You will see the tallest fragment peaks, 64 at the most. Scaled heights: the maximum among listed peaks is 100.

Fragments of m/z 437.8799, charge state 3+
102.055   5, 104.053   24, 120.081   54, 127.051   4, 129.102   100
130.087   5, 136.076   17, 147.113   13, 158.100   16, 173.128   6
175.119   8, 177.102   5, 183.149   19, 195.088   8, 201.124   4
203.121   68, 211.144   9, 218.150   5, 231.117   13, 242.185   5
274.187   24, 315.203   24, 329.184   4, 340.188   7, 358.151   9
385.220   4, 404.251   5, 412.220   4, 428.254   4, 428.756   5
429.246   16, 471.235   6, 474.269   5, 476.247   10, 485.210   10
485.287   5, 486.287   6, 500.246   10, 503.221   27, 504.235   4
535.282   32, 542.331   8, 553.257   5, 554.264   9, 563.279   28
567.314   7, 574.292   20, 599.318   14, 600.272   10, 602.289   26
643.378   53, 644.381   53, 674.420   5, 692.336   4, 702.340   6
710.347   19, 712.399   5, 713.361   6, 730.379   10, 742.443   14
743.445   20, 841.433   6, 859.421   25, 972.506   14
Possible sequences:
  RDGSSVFSSDVR (confidence 0.90)
Molecular formula: C53H86N18O21 | Precursor error: -2.8 ppm | Intensity explained: 24% | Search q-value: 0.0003 | Source protein: TonB-dependent receptor plug (Celly_0671, F0RBA3) | Residues: 628-639 | Observed mass: 1310.618 Da | Order taken from the database: R1-S5, S9-D10
Fragment annotation: y1 at 175.119, y2 at 274.187, y4 at 476.247, y5 at 563.279, y6 at 710.347, b5 at 503.221, b6 at 602.289, y6-H2O at 692.336, b5-H2O at 485.210, a6 at 574.292, imm(F) at 120.081
Probable co-eluting peptide: GHYIELVDHTK (3+), giving y1 at 147.113, b2 at 195.088, b3 at 358.151, y3 at 385.220, b4 at 471.235, y4 at 500.246, y5 at 599.318, y6 at 712.399, b6 at 713.361

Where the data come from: The study's record names Cellulophaga lytica and Pseudosulfitobacter pseudonitzschiae. Sample conditions: material: cells from agar colonies; medium: RMAR agar (1.2% agar). The protease here was trypsin. Note that the data were acquired on Orbitrap Exploris 480 with HCD fragmentation.